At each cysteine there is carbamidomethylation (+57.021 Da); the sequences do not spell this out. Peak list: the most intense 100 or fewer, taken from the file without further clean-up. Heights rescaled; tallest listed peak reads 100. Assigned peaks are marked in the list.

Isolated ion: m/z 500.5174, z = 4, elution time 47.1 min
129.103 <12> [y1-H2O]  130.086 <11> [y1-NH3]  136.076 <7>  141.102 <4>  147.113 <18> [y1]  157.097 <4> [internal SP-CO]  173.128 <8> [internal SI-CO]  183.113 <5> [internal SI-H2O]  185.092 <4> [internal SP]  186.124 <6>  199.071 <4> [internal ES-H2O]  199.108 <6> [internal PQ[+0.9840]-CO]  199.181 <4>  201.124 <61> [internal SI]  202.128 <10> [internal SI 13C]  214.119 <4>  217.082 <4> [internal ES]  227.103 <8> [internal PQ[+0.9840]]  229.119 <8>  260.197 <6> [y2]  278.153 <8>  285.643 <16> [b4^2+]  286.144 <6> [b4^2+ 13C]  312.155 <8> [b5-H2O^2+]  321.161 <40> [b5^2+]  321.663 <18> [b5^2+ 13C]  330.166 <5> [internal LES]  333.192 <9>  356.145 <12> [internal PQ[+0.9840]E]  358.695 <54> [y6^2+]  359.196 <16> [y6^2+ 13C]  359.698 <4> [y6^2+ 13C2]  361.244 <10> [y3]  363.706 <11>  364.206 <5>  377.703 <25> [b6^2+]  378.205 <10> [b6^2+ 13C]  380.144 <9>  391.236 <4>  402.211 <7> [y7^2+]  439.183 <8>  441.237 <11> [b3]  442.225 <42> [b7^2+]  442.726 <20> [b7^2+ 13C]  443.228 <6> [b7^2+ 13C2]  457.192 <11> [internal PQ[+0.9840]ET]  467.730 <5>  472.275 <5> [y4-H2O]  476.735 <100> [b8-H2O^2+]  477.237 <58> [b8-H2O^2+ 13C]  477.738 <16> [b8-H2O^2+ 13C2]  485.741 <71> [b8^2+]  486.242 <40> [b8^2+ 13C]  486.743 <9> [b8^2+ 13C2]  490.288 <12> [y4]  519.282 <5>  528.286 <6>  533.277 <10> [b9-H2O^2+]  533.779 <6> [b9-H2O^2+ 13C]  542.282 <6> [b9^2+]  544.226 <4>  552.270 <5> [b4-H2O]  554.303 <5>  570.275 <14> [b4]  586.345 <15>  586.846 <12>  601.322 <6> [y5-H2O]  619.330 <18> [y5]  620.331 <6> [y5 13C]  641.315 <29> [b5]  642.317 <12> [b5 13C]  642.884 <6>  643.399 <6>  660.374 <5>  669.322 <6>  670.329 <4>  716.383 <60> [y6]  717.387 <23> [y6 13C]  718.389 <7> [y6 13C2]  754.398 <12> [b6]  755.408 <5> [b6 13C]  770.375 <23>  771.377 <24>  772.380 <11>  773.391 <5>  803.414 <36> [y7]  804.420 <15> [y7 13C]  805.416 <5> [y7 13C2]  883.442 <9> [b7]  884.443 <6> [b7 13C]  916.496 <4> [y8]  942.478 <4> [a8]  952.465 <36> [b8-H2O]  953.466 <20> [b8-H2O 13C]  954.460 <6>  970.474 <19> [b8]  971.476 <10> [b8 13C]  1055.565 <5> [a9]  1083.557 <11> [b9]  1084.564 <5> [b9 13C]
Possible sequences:
1. RFHEALESILSPQ[+0.9840]ETLK: 0.99
PTMs: deamidation on Q13
Chemical formula: C89H143N23O29
Calculated mass: 1998.0422 Da
Precursor mass error: -0.9 ppm
Share of listed intensity explained: 84%
Bonds covered: 14 of 16
Protein's organism: Homo sapiens
Measured neutral mass: 1998.040 Da

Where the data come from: The material is from Homo sapiens. Proteolysis was carried out with trypsin. Acquired with HCD fragmentation.